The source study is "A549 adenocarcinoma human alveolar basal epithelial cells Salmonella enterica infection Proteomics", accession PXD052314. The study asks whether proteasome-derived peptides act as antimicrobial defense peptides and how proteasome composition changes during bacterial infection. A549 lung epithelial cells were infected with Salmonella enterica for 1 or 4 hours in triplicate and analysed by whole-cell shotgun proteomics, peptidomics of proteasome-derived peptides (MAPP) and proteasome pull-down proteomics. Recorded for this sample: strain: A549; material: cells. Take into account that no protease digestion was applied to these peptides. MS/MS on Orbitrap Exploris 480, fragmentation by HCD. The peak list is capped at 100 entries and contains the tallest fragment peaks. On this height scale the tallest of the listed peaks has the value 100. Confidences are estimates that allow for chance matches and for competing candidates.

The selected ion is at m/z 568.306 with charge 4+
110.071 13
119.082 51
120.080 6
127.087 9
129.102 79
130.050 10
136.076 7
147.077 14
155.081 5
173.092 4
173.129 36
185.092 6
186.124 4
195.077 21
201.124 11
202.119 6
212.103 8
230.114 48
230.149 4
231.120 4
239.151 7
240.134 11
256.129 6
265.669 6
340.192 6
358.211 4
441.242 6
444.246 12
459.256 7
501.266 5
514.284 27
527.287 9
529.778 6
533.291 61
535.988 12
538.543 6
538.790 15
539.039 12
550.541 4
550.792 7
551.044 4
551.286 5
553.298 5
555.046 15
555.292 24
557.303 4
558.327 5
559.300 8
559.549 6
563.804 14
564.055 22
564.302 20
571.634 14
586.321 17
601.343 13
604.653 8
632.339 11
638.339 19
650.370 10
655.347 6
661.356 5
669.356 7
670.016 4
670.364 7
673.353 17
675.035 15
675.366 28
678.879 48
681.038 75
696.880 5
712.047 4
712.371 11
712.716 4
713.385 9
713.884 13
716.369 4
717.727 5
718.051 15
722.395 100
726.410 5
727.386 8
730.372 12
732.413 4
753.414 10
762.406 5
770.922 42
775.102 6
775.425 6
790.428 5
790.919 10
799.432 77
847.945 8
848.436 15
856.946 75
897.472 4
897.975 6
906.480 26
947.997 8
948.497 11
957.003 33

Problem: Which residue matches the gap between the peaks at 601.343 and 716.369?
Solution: The peaks are 115.026 apart, matching aspartate (D) with residue mass 115.027.

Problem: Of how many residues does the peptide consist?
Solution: 21 residues long.

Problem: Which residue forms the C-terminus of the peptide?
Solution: Glutamine, i.e. Q.

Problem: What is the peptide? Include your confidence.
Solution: TQKTVDGPSGKLWRDGRGALQ, 99%

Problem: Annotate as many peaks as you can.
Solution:
m/z 147.077: y1
m/z 601.343: y6
m/z 716.369: y7
m/z 529.778: y9++
m/z 586.321: y10++
m/z 650.370: y11++
m/z 678.879: y12++
m/z 722.395: y13++
m/z 770.922: y14++
m/z 514.284: y14+++
m/z 799.432: y15++
m/z 533.291: y15+++
m/z 856.946: y16++
m/z 571.634: y16+++
m/z 906.480: y17++
m/z 604.653: y17+++
m/z 957.003: y18++
m/z 638.339: y18+++
m/z 681.038: y19+++
m/z 230.114: b2
m/z 358.211: b3
m/z 459.256: b4
m/z 558.327: b5
m/z 673.353: b6
m/z 730.372: b7
m/z 130.050: y1-NH3
m/z 670.364: y12-NH3++
m/z 713.385: y13-H2O++
m/z 713.884: y13-NH3++
m/z 762.406: y14-NH3++
m/z 790.428: y15-H2O++
m/z 790.919: y15-NH3++
m/z 847.945: y16-H2O++
m/z 848.436: y16-NH3++
m/z 897.472: y17-H2O++
m/z 897.975: y17-NH3++
m/z 947.997: y18-H2O++
m/z 948.497: y18-NH3++
m/z 212.103: b2-H2O
m/z 441.242: b4-H2O
m/z 655.347: b6-H2O
m/z 202.119: a2
m/z 563.804: parent-H2O++++
m/z 564.055: parent-NH3++++
m/z 127.087: int(GP-CO)
m/z 155.081: int(GP)
m/z 173.129: int(TV-CO)
m/z 185.092: int(PS)
m/z 186.124: int(GK)
m/z 201.124: int(TV)
m/z 230.149: int(KT)
m/z 444.246: int(KTVD)
m/z 564.302: parent-NH3++++ iso1

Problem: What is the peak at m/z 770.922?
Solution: m/z 770.922, ion y14++, the last 14 residues (PSGKLWRDGRGALQ), charge 2+.